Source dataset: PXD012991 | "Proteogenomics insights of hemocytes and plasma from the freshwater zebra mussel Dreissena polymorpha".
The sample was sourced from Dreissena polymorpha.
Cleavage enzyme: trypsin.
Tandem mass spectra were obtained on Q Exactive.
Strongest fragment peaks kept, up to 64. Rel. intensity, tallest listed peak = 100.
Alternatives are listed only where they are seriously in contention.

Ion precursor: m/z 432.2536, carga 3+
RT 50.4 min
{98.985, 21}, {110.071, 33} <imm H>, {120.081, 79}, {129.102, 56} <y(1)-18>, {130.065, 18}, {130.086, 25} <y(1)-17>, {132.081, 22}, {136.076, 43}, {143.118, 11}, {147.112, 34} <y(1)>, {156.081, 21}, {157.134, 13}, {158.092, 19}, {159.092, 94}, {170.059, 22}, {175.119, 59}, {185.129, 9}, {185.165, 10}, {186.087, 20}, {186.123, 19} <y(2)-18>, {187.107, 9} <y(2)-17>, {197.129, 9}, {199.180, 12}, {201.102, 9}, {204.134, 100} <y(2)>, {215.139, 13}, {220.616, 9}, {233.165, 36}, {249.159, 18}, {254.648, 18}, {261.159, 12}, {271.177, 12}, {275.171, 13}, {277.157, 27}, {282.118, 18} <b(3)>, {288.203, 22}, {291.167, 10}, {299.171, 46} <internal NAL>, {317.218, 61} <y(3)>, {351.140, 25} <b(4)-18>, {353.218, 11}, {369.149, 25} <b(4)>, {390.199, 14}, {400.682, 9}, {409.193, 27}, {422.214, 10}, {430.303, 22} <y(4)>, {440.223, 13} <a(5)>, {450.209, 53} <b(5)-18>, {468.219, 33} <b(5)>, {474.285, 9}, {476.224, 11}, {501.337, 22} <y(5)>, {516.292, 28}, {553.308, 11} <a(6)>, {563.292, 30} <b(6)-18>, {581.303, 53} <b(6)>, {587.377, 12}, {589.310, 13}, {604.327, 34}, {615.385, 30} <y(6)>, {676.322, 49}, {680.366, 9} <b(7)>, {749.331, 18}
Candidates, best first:
#1 SGHSVLVNALIGK (99%)
Chemical formula: C57H99N17O17 | Mass error: -1.2 ppm | Share of listed intensity explained: 44% | Cleavages seen: 10 of 12 | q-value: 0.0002 | From protein: 2-hydroxyacyl-CoA lyase 2 (DPMN_008518, A0A9D4RZ84) | Measured neutral mass: 1293.739 Da | Order not shown by the fragments: S1-H3